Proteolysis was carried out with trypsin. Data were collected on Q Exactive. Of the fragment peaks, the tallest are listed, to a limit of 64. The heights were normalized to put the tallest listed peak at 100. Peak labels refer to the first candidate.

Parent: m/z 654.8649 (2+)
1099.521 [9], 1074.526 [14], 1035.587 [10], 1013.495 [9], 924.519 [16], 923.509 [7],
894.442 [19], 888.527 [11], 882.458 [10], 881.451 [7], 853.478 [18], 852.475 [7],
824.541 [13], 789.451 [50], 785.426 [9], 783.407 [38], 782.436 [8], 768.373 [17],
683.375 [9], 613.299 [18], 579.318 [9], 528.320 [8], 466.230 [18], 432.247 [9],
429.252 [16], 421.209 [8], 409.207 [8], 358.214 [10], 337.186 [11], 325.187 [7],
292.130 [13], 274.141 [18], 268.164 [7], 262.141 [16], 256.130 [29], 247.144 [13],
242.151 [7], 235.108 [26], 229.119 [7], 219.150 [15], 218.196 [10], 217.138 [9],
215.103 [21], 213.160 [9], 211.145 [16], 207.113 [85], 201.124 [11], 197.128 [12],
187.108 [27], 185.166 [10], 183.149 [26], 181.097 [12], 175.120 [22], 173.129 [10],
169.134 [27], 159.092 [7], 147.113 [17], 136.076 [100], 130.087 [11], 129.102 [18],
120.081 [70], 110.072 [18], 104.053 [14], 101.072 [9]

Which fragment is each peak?
120.081 is immonium F, 129.102 is y1-H2O, 130.087 is y1-NH3, 147.113 is y1, 256.130 is b3-H2O, 262.141 is y2, 274.141 is b3, 358.214 is internal PLF, 421.209 is b4, 429.252 is internal PLFA, 432.247 is y4, 528.320 is internal PLFAV, 579.318 is y5, 789.451 is y7, 888.527 is y8, 1035.587 is y9

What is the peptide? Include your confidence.
SSVFVPLFAVDK
Match probability: 0.99
Runners-up: none close
Probable second peptide in the scan: SFYQGLFGFDK (2+), giving 235.108 is b2, 409.207 is y3, 466.230 is y4, 613.299 is y5, 783.407 is y7, 1074.526 is y9